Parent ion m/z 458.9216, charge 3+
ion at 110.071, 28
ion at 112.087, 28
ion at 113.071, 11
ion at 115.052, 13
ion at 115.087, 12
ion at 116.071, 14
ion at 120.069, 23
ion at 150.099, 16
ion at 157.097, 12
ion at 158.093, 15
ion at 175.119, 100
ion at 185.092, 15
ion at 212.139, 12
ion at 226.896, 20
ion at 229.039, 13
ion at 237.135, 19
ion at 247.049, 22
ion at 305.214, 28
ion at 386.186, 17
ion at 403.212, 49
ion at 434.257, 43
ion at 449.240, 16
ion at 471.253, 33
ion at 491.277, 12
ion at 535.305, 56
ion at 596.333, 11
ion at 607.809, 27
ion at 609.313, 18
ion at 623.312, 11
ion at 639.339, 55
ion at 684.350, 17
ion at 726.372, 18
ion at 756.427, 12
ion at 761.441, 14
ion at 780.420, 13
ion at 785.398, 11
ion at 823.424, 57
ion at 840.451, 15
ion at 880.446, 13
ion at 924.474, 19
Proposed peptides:
- (tmtpro)-ETPSPRPMR - 99%
Molecular formula: C52[13C]7H100N16[15N]2O17S; Precursor mass error: +1.4 ppm; Cleavages seen: 4 of 8; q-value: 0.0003; Protein match: Serine/arginine repetitive matrix protein 2 (SRRM2, Q9UQ35); Species: Homo sapiens; Measured neutral mass: 1373.743 Da; Order not shown by the fragments: P3-R6, P7-M8
Peak labels:
ion at 110.071, 28 unknown
ion at 112.087, 28 immonium R-17
ion at 113.071, 11 unknown
ion at 115.052, 13 unknown
ion at 115.087, 12 unknown
ion at 116.071, 14 unknown
ion at 120.069, 23 unknown
ion at 150.099, 16 unknown
ion at 157.097, 12 int. PS-28
ion at 158.093, 15 y1-17
ion at 175.119, 100 y1
ion at 185.092, 15 int. PS
ion at 212.139, 12 unknown
ion at 226.896, 20 unknown
ion at 229.039, 13 unknown
ion at 237.135, 19 unknown
ion at 247.049, 22 unknown
ion at 305.214, 28 whole tag
ion at 386.186, 17 y3-17
ion at 403.212, 49 y3
ion at 434.257, 43 b1
ion at 449.240, 16 unknown
ion at 471.253, 33 y8^2
ion at 491.277, 12 unknown
ion at 535.305, 56 b2
ion at 596.333, 11 unknown
ion at 607.809, 27 unknown
ion at 609.313, 18 unknown
ion at 623.312, 11 unknown
ion at 639.339, 55 y5-17
ion at 684.350, 17 unknown
ion at 726.372, 18 y6-17
ion at 756.427, 12 unknown
ion at 761.441, 14 unknown
ion at 780.420, 13 unknown
ion at 785.398, 11 unknown
ion at 823.424, 57 y7-17
ion at 840.451, 15 y7
ion at 880.446, 13 unknown
ion at 924.474, 19 y8-17

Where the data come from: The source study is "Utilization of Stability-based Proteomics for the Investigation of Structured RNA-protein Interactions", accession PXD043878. In terms of species, the sample is from Homo sapiens. Sample details: strain: LNCaP; material: nuclear lysate. Proteolytic enzyme: trypsin. MS/MS on Orbitrap Exploris 480, fragmentation by HCD.